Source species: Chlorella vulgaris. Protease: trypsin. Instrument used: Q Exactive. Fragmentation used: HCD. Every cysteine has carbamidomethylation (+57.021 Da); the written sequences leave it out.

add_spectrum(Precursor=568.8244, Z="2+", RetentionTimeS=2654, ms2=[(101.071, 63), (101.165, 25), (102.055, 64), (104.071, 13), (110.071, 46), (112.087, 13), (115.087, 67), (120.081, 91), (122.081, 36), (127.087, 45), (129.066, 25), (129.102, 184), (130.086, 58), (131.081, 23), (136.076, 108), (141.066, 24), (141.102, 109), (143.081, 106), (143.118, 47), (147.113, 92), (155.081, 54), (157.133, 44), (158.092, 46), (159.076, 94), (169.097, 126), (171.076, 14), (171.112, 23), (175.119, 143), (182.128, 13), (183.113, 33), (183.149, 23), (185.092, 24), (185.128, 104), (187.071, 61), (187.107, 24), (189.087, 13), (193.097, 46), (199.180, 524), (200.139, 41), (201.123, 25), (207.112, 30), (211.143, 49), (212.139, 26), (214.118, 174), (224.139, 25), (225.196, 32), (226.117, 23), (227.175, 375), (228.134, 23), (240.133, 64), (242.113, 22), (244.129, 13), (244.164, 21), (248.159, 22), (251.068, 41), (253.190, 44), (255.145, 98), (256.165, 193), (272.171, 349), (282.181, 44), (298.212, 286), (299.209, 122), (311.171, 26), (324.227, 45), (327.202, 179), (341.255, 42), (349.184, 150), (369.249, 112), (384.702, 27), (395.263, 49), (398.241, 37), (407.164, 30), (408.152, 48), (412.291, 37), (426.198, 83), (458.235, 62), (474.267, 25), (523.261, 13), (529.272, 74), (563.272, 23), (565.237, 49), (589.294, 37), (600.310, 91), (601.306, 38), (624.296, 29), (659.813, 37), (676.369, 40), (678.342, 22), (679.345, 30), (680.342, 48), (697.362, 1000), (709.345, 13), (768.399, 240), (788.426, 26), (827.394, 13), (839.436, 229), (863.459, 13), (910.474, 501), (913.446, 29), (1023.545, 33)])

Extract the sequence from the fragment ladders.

The precursor ion (m/z 568.8244, charge 2+) has a neutral mass of 1135.634 Da.

y series, reading in from the C-terminus, initial value water plus a proton (19.018):
y1 175.119: +156.101 = R
y2 272.171: +97.052 = P
y? 458.235: +186.064 = maybe W, or A + D, or E + G; order not shown
y? 529.272: +71.037 = A
y? 600.310: +71.038 = A
y? 697.362: +97.052 = P
y? 768.399: +71.037 = A
y? 839.436: +71.037 = A
y? 910.474: +71.038 = A
From the last y ion to the intact peptide (MH+): 226.17 = a mass that would fit L/I + L/I

The b series is read from the N-terminus and starts from a proton (1.007):
b2 227.175: +226.168 = a mass that would fit L/I + L/I
b3 298.212: +71.037 = A
b4 369.249: +71.037 = A

From these steps alone: (226.168 Da)AAAPAA(186.064 Da)PR.

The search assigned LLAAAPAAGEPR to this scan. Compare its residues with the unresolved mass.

226.168: LL, 226.168 by calculation
186.064: GE, 186.064 by calculation
The whole peptide comes to 1135.635 Da, against 1135.634 measured.

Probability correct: 99%
Peaks accounted for: 175.119 (y1) | 272.171 (y2) | 458.235 (y4) | 529.272 (y5) | 600.310 (y6) | 697.362 (y7) | 349.184 (y7++) | 768.399 (y8) | 384.702 (y8++) | 839.436 (y9) | 910.474 (y10) | 227.175 (b2) | 298.212 (b3) | 369.249 (b4) | 158.092 (y1-NH3) | 255.145 (y2-NH3) | 679.345 (y7-H2O) | 680.342 (y7-NH3) | 199.180 (a2) | 341.255 (a4) | 101.071 (int. AG-CO) | 115.087 (int. AA-CO) | 129.066 (int. AG) | 141.102 (int. AP-CO) | 143.081 (int. AA) | 157.133 (int. LA-CO) | 159.076 (int. GE-CO) | 169.097 (int. AP) | 185.128 (int. LA) | 187.071 (int. GE) | 214.118 (int. AAA) | 240.133 (int. AAP) | 256.165 (int. LAA) | 311.171 (int. AAAP) | 327.202 (int. LAAA) | 426.198 (int. PAAGE) | 102.055 (Imm-E) | 112.087 (Imm-R-NH3)